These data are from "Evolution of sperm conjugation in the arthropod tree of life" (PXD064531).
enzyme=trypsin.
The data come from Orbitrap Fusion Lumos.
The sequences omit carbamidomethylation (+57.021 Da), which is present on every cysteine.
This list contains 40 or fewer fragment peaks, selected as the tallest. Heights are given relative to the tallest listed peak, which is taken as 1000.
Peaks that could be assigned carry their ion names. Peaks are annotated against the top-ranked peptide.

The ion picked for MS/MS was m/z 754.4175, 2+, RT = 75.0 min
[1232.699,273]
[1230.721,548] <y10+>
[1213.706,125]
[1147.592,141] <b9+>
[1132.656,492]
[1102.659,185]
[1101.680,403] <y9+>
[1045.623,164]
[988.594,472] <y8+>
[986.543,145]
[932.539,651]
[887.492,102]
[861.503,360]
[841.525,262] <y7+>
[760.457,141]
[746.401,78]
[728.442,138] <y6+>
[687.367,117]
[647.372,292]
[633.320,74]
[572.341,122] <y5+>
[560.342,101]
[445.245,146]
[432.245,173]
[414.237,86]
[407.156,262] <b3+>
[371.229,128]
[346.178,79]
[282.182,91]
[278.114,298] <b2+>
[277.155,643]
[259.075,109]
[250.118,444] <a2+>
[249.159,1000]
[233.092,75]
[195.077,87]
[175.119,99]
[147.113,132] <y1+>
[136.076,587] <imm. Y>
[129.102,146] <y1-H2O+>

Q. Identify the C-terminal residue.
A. Lysine, written K.

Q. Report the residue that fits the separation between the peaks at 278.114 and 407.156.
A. The spacing of 129.042 matches glutamate (E), whose residue mass is 129.043.

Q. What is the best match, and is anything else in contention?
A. {"NYELFLRPNLTK": "almost certain, 99%"}

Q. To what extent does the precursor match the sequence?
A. From the calculated m/z, 754.4170, an error of +0.7 ppm follows.

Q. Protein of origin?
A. Aminopeptidase (g.39303, A0A1B6FHQ9, Cuerna arida), residues 116 to 127 (not unique: other genes encoding it, 1).